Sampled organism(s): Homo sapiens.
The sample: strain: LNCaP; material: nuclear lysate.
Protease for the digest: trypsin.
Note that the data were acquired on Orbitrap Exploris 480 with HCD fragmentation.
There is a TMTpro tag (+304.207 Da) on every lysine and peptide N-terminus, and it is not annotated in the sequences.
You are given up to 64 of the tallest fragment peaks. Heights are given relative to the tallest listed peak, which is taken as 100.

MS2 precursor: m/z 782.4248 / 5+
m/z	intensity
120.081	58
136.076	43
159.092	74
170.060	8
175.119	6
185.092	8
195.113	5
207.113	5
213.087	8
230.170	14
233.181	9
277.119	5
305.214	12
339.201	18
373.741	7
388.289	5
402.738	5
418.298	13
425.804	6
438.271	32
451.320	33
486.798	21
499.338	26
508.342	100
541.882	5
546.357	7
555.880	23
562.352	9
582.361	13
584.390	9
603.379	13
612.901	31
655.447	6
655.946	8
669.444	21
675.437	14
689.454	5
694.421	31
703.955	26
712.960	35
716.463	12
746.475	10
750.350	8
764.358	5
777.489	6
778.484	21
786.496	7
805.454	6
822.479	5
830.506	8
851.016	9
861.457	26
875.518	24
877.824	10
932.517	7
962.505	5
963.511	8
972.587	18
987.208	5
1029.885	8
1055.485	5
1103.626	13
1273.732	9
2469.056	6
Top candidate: KLFIGGLSFETTEESLRNYYEQWGK, probability 99%
Mods: only the fixed ones | Chemical formula: C162[13C]21H278N36[15N]6O51 | Theoretical neutral mass: 3907.0978 Da | Mass error: -2.6 ppm | Matched intensity: 58% | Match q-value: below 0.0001 | Taxon: Homo sapiens
Assigned peaks:
120.081	58	imm F
136.076	43	imm Y
159.092	74	imm W
170.060	8	?
175.119	6	?
185.092	8	?
195.113	5	?
207.113	5	?
213.087	8	?
230.170	14	?
233.181	9	?
277.119	5	internal FE
305.214	12	whole tag
339.201	18	y3-17^2
373.741	7	?
388.289	5	?
402.738	5	?
418.298	13	?
425.804	6	b2^2
438.271	32	?
451.320	33	y1
486.798	21	?
499.338	26	b3^2
508.342	100	y2
541.882	5	?
546.357	7	?
555.880	23	b4^2
562.352	9	?
582.361	13	?
584.390	9	b5^2
603.379	13	?
612.901	31	b6^2
655.447	6	?
655.946	8	?
669.444	21	b7^2
675.437	14	?
689.454	5	?
694.421	31	y3
703.955	26	b8-18^2
712.960	35	b8^2
716.463	12	?
746.475	10	?
750.350	8	?
764.358	5	?
777.489	6	b9-18^2
778.484	21	?
786.496	7	b9^2
805.454	6	y4-17
822.479	5	y4
830.506	8	?
851.016	9	b10^2
861.457	26	?
875.518	24	?
877.824	10	b18^3
932.517	7	?
962.505	5	?
963.511	8	?
972.587	18	?
987.208	5	?
1029.885	8	?
1055.485	5	?
1103.626	13	?
1273.732	9	?
2469.056	6	?